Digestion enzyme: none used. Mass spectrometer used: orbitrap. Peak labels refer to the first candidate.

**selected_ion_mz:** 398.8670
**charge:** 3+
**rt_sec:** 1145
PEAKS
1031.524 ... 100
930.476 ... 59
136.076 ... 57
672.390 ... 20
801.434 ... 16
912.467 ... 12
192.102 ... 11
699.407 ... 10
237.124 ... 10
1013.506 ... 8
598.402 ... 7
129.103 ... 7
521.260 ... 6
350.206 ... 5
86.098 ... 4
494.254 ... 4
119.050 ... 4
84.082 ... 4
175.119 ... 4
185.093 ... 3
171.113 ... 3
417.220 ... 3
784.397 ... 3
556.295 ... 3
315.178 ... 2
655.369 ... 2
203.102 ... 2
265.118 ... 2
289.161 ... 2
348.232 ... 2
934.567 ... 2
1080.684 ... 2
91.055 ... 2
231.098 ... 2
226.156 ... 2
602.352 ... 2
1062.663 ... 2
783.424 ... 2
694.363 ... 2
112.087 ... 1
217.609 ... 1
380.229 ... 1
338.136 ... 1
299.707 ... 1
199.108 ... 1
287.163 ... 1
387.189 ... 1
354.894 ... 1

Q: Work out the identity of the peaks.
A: immonium R-NH3 = 112.09; immonium Y = 136.08; y1 = 175.12; TE-CO internal = 203.10; TE internal = 231.10; a2 = 237.12; b2 = 265.12; y5++ = 287.16; y3 = 289.16; y4 = 417.22; y5-NH3 = 556.30; y6-NH3 = 655.37; y6 = 672.39; y7-H2O = 783.42; y7 = 801.43; y8-H2O = 912.47; y8 = 930.48; y9-H2O = 1013.51; y9 = 1031.52

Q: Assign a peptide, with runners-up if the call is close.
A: YTEEVRQGGR - 0.99

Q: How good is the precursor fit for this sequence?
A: m/z calculated: 398.8669. Resulting error: +0.2 ppm.